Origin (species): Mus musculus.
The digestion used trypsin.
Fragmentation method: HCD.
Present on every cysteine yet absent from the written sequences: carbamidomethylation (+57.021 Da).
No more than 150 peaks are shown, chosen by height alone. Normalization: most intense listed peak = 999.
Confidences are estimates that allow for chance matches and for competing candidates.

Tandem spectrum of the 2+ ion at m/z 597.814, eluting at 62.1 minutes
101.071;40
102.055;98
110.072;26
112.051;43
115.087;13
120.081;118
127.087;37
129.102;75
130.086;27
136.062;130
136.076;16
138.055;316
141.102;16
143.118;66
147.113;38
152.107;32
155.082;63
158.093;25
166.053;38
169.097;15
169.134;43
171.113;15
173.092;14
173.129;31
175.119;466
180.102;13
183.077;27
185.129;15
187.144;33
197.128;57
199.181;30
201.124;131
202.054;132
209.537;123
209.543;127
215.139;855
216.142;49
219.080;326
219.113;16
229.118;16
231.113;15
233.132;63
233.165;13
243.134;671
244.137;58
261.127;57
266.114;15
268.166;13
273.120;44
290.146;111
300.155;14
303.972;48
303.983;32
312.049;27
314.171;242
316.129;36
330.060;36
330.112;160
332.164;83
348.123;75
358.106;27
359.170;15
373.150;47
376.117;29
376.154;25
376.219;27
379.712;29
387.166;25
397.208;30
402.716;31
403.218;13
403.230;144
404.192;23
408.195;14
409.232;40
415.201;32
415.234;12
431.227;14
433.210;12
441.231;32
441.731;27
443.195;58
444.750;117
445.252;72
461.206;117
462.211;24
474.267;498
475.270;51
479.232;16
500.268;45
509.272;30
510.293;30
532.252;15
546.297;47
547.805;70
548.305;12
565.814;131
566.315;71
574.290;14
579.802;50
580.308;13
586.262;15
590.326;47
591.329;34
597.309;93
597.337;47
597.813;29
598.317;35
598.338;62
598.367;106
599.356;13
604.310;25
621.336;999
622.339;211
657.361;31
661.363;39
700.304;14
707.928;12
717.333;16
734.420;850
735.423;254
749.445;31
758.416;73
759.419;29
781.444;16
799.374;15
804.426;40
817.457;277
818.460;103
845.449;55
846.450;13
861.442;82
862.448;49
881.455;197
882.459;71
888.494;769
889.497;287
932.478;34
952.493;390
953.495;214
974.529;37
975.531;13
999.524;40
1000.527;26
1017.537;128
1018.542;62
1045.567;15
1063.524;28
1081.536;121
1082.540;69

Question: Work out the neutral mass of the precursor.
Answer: 1193.613 Da, obtained as 2 × (m/z − 1.00728).

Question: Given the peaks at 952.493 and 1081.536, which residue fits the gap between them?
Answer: The residue mass of glutamate (E) is 129.043, which matches the gap of 129.043.

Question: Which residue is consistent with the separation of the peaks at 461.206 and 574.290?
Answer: Subtraction gives 113.084, which matches the residue mass of leucine or isoleucine (L/I) (113.084).

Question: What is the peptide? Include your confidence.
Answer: LEAM(ox)LFALDR, probability 0.99

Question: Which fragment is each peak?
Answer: 102.055 -> imm E, 120.081 -> imm F, 158.093 -> y1-17, 175.119 -> y1, 185.129 -> int(AL), 201.124 -> int(LD-28), 215.139 -> a2, 216.142 -> a2 isotope, 219.080 -> int(AM(ox)), 219.113 -> int(FA), 229.118 -> int(LD), 233.132 -> int(M(ox)L-28), 243.134 -> b2, 244.137 -> b2 isotope, 261.127 -> int(M(ox)L), 273.120 -> y2-17, 290.146 -> y2, 300.155 -> int(ALD), 314.171 -> b3, 330.112 -> int(EAM(ox)-18), 332.164 -> int(AM(ox)L), 348.123 -> int(EAM(ox)), 397.208 -> b4-64, 403.230 -> y3, 408.195 -> int(M(ox)LF), 409.232 -> y7-64^2+, 433.210 -> a4, 441.231 -> y7^2+, 441.731 -> y7^2+ isotope, 443.195 -> b4-18, 461.206 -> b4, 462.211 -> b4 isotope, 474.267 -> y4, 475.270 -> y4 isotope, 479.232 -> int(AM(ox)LF), 510.293 -> b5-64, 546.297 -> a5, 565.814 -> precursor-64^2+, 566.315 -> precursor-64^2+ isotope, 574.290 -> b5, 597.813 -> precursor^2+, 598.317 -> precursor^2+ isotope, 604.310 -> y5-17, 621.336 -> y5, 622.339 -> y5 isotope, 657.361 -> b6-64, 734.420 -> y6, 735.423 -> y6 isotope, 817.457 -> y7-64, 818.460 -> y7-64 isotope, 881.455 -> y7, 882.459 -> y7 isotope, 888.494 -> y8-64, 889.497 -> y8-64 isotope, 952.493 -> y8, 953.495 -> y8 isotope, 1017.537 -> y9-64, 1018.542 -> y9-64 isotope, 1063.524 -> y9-18, 1081.536 -> y9, 1082.540 -> y9 isotope

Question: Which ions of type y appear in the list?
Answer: y1, y2, y3, y4, y5, y6, y7, y8 and y9.

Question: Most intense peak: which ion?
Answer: At m/z 621.336 the ion is y5, which denotes the last 5 residues (FALDR), charge 1+.

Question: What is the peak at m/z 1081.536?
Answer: The ion y9 gives the peak at m/z 1081.536; it corresponds to the last 9 residues (EAMLFALDR), charge 1+.